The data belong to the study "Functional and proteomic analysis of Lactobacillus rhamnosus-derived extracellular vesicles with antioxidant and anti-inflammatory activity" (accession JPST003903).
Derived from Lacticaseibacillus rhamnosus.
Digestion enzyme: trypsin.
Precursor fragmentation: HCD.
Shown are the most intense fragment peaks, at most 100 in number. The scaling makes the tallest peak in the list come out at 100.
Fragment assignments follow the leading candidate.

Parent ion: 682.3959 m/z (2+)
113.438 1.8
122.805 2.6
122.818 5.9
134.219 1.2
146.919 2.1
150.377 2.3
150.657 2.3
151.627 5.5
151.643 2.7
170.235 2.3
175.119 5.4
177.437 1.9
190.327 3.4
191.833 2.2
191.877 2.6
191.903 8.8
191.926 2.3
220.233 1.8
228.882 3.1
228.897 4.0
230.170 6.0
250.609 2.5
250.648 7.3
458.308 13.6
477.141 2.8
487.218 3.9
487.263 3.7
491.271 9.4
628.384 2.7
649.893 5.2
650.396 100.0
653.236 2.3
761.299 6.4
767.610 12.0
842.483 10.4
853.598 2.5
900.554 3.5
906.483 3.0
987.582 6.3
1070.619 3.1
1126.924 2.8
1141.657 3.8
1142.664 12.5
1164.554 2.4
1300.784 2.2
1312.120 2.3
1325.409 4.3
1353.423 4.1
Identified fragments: 175.119 = y1+ | 230.170 = cleaved tag | 458.308 = y4+ | 650.396 = prec-CH4SO++ | 842.483 = b6-CH4SO+ | 900.554 = y8+ | 906.483 = b6+ | 987.582 = y9+
Proposed peptide: (tmt)-M(ox)SIITDVLAR (90%)
Calculated mass: 1362.7744 Da | Precursor mass error: +2.1 ppm | Bonds covered: 4 of 9 | Protein's organism: Lacticaseibacillus rhamnosus | Observed mass: 1362.777 Da